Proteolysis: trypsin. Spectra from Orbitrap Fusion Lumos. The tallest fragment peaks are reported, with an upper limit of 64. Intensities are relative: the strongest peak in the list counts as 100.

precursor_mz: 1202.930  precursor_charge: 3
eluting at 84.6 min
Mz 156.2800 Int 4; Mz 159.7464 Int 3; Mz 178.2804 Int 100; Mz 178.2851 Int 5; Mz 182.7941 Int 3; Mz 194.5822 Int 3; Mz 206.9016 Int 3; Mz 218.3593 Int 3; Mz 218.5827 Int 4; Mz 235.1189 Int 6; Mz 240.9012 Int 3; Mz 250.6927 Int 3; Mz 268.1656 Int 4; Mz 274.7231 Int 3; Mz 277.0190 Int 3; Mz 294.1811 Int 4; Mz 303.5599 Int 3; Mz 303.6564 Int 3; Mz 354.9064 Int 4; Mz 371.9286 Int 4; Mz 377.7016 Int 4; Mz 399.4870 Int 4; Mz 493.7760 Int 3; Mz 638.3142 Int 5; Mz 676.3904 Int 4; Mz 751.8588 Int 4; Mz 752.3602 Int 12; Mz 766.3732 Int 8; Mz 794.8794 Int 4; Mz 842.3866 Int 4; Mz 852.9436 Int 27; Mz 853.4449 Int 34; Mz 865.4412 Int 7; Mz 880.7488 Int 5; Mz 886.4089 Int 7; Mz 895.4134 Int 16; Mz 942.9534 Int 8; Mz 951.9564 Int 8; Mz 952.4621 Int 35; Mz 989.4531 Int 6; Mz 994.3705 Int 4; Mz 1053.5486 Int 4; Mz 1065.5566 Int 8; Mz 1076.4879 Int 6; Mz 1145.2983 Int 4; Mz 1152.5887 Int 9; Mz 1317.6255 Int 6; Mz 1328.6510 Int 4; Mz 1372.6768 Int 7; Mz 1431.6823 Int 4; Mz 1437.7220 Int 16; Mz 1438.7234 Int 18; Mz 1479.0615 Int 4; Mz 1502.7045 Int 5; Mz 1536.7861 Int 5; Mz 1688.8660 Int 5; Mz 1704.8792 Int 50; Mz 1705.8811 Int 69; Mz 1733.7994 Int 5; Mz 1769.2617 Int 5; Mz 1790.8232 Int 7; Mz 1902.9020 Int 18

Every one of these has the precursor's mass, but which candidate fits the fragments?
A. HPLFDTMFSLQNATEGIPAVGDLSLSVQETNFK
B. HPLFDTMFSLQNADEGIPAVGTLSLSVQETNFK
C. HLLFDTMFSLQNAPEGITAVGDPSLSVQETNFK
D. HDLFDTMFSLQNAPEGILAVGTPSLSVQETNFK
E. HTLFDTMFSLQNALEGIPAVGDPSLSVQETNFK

HPLFDTMFSLQNATEGIPAVGDLSLSVQETNFK, listed as A. How many b and y ions does each candidate match? 21 for A, 15 for B, 7 for C, 7 for D and 8 for E.

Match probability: 0.99
Fragment matches: 235.1189 = b2+, 268.1656 = int(GIP), 294.1811 = y2+, 638.3142 = y5+, 751.8588 = b13++, 766.3732 = y6+, 842.3866 = b7+, 852.9436 = y16++, 853.4449 = y16++ M+1, 865.4412 = y7+, 886.4089 = b16-H2O++, 895.4134 = b16++, 942.9534 = b17-H2O++, 951.9564 = b17++, 989.4531 = b8+, 1065.5566 = y9+, 1076.4879 = b9+, 1152.5887 = y10+, 1317.6255 = b11+, 1431.6823 = b12+, 1437.7220 = y13+, 1438.7234 = y13+ M+1, 1502.7045 = b13+, 1536.7861 = y14+, 1704.8792 = y16+, 1705.8811 = y16+ M+1, 1902.9020 = b17+